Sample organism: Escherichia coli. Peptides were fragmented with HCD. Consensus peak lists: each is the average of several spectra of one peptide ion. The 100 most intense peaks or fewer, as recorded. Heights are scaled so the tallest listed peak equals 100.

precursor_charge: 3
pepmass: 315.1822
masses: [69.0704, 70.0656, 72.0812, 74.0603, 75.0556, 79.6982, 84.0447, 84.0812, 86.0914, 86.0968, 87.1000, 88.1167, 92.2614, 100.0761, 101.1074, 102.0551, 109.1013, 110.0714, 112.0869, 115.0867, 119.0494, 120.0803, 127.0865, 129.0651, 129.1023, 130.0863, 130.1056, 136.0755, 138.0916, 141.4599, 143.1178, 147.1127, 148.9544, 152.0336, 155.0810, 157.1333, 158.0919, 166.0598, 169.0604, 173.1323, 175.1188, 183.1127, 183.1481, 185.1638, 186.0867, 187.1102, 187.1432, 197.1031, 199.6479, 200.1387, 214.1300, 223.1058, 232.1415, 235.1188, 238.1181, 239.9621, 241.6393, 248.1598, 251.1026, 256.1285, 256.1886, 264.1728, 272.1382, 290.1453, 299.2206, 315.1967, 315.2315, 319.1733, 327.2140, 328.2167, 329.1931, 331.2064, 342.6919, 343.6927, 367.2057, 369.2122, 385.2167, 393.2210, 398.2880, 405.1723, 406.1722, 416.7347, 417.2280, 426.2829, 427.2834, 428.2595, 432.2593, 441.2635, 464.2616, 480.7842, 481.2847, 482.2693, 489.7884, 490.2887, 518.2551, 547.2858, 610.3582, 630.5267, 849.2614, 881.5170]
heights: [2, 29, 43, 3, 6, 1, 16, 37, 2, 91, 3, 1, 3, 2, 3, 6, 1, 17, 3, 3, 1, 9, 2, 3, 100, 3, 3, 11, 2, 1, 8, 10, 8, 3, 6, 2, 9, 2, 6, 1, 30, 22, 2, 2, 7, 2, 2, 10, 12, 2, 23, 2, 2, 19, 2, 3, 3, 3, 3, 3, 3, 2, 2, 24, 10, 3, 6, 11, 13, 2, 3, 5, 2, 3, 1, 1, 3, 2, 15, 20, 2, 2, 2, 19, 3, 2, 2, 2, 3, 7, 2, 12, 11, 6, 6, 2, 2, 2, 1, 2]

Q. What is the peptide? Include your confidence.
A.
1) GRLVLDDR | 99%

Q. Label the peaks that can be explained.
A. imm. V (72.0812); imm. L/I (86.0968); imm. L/I+i (87.1000); imm. R-NH3 (112.0869); y(1)-NH3 (158.0919); y(1) (175.1188); b(2)-NH3 (197.1031); b(2) (214.1300); y(2)-H2O (272.1382); y(2) (290.1453); a(3) (299.2206); b(3) (327.2140); b(3)+i (328.2167); b(7)^2 (385.2167); a(4) (398.2880); y(3) (405.1723); y(3)+i (406.1722); b(4) (426.2829); b(4)+i (427.2834); internal LVLD (441.2635); y(4) (518.2551)

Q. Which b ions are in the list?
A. b2, b3, b4 and b7.

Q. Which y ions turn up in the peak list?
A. y1, y2, y3 and y4.

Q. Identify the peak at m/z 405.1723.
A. The peak at m/z 405.1723 belongs to y(3), i.e. the last 3 residues (DDR), charge 1+.

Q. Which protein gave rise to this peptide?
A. Uncharacterized protein YncE (yncE, P76116), residues 125 to 132.